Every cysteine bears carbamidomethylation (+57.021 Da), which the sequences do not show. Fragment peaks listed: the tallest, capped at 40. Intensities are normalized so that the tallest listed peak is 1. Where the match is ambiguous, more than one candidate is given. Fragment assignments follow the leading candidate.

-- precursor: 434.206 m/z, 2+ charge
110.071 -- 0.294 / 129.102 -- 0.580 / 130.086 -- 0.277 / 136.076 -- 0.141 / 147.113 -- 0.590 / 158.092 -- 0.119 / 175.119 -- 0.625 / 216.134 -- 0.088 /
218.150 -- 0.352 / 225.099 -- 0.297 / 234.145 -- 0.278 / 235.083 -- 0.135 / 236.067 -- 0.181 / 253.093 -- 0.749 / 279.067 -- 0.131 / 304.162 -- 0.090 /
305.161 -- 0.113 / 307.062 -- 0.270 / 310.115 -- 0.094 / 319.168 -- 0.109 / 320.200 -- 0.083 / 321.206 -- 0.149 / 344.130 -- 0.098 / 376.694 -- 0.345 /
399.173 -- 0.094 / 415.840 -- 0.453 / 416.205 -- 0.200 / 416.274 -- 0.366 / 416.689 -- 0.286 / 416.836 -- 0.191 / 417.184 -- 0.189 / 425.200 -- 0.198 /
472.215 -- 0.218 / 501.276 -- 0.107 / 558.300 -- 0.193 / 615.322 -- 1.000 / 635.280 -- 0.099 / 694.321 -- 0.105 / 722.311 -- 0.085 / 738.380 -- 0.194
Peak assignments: 615.322 -> y_6, 253.093 -> b_2, 175.119 -> y_1, 376.694 -> y_7(2+), 225.099 -> a_2, 110.071 -> H immonium, 425.200 -> prec-18(2+), 558.300 -> y_5, 235.083 -> b_2-18, 158.092 -> y_1-17, 501.276 -> y_4, 310.115 -> b_3
Assignment: DHGGPTQR 0.99
Formula: C34H54N14O13 | Calculated mass: 866.3995 Da | Matched intensity: 41% | Bond coverage: 5 of 7 | Observed mass: 866.397 Da

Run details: Species listed for the study: Homo sapiens and Mus musculus. Sample details: material: pancreatic islets. Protein cleavage by trypsin. Spectra from Q Exactive, fragmentation method HCD.